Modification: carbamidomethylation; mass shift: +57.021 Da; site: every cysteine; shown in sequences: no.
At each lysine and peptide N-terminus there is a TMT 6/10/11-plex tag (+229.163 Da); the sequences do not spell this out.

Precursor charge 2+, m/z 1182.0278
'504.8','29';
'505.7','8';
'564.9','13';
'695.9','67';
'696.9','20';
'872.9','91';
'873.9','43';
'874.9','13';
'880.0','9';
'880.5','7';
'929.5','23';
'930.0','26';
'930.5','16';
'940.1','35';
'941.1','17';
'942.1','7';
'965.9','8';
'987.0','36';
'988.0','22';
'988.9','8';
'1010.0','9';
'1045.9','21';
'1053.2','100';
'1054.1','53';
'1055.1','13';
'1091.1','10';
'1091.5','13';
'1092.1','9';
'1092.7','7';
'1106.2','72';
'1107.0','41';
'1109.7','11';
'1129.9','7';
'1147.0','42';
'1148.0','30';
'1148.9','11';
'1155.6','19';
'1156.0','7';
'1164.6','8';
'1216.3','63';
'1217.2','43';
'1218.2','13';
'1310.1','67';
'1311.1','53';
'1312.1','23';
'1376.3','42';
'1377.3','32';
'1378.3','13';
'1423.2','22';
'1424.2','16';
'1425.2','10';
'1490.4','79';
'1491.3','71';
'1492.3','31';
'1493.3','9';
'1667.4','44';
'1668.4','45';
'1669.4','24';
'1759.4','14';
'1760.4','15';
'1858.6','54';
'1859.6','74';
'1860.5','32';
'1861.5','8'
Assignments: 504.8 is y3 | 505.7 is y3 13C | 564.9 is b3 | 695.9 is b4 | 696.9 is b4 13C | 872.9 is y7 | 873.9 is y7 13C | 940.1 is b6 | 941.1 is b6 13C | 987.0 is y8 | 988.0 is y8 13C | 1053.2 is b7 | 1054.1 is b7 13C | 1129.9 is y9-NH3 | 1147.0 is y9 | 1148.0 is y9 13C | 1216.3 is b8 | 1217.2 is b8 13C | 1310.1 is y10 | 1311.1 is y10 13C | 1376.3 is b9 | 1377.3 is b9 13C | 1423.2 is y11 | 1424.2 is y11 13C | 1490.4 is b10 | 1491.3 is b10 13C | 1667.4 is y13 | 1668.4 is y13 13C | 1759.4 is b13 | 1760.4 is b13 13C | 1858.6 is b14 | 1859.6 is b14 13C
Best match: FSTMPFLYCNPGDVCYY
Confidence: very strong, 99%
Also possible: n/a
Molecular formula: C106[13C]4H152N21[15N]O30S3
Calculated monoisotopic mass: 2362.0311 Da
Precursor error: +4.2 ppm
Intensity explained: 72%
Backbone bonds with an ion: 9 of 16
Species: Homo sapiens
Observed mass: 2362.041 Da
Termini: one end was not made by the enzyme

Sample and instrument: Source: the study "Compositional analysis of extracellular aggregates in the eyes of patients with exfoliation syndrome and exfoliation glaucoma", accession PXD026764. Organism of origin: Homo sapiens. Lens capsule and aqueous humor from cataract surgery patients with exfoliation syndrome or exfoliation glaucoma were compared with cataract controls using TMT proteomics. The aim was to define the composition of exfoliation material and find biomarkers. Conditions of this sample: material: lens capsule; fraction: 35% acetonitrile elution step. For digestion, trypsin was used. Fragmentation: CID; instrument: Orbitrap Fusion. Fragment m/z values are accurate only to about 0.5.